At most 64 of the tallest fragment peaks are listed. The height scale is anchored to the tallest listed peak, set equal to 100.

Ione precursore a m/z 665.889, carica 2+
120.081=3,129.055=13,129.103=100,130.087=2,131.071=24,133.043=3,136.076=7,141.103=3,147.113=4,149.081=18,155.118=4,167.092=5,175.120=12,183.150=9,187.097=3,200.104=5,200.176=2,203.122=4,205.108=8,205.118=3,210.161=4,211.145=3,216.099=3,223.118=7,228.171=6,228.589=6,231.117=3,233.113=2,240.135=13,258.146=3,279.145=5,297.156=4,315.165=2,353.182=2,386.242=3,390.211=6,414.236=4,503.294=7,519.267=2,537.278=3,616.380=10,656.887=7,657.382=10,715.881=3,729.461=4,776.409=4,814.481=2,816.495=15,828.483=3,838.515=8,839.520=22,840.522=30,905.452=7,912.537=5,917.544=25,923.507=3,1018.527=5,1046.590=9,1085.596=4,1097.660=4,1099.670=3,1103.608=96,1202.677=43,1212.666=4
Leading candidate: KVGETSLLLSQR 99%
Modified residues: none | Intensity explained: 43% | From protein: Centrosome-associated protein CEP250 (CEP250, Q9BV73) | Position in protein: 1765-1776 | Taxon: Homo sapiens
Ions assigned: [(175.120, "y_1"), (200.176, "a_2"), (210.161, "b_2-H2O"), (211.145, "b_2-NH3"), (216.099, "int SQ"), (228.171, "b_2"), (386.242, "a_4"), (390.211, "y_3"), (414.236, "b_4"), (503.294, "y_4"), (616.380, "y_5"), (656.887, "precursor-H2O(2+)"), (657.382, "precursor-NH3(2+)"), (729.461, "y_6"), (816.495, "y_7"), (828.483, "b_8"), (917.544, "y_8"), (1046.590, "y_9"), (1085.596, "y_10-H2O"), (1103.608, "y_10"), (1202.677, "y_11")]

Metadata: Species of origin: Homo sapiens. Conditions of this sample: material: stress granule immunoprecipitate; genotype: FUS P525L; treatment: anti-GFP pull-down (GFP-G3BP1); stress: sodium arsenite 0.5 mM. Peptides were generated by digestion with trypsin. For these measurements the instrument was Orbitrap Exploris 480 and fragmentation was done by HCD.